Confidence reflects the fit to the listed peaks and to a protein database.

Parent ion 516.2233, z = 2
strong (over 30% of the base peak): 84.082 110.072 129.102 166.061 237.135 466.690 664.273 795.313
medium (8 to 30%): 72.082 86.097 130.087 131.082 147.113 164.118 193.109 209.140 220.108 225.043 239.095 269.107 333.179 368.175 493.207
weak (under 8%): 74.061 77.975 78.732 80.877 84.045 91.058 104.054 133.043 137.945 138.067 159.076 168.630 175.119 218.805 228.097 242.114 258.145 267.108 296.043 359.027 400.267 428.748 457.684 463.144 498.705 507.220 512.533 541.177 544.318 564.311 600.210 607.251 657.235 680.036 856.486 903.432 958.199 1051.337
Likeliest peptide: VHMGNC[+57.0215]GEK, 99%
Modifications: carbamidomethylation on C6
Share of listed intensity explained: 67%
Backbone bonds with an ion: 7 of 8
Precursor neutral mass: 1030.432 Da
Matched peaks: V immonium 72.082, E-H2O immonium 84.045, K-NH3 immonium 84.082, M immonium 104.054, H immonium 110.072, y1-H2O 129.102, y1-NH3 130.087, C(cam) immonium 133.043, y1 147.113, a2 209.140, b2 237.135, y2-H2O 258.145, int(HM) 269.107, y3 333.179, b3 368.175, y8-H2O++ 457.684, int(MGNC[+57.0215]) 463.144, y8++ 466.690, y4 493.207, precursor-H2O++ 507.220, y5 607.251, y6 664.273, y7 795.313

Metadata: Peptides were produced with trypsin as the protease. Fragmentation | HCD.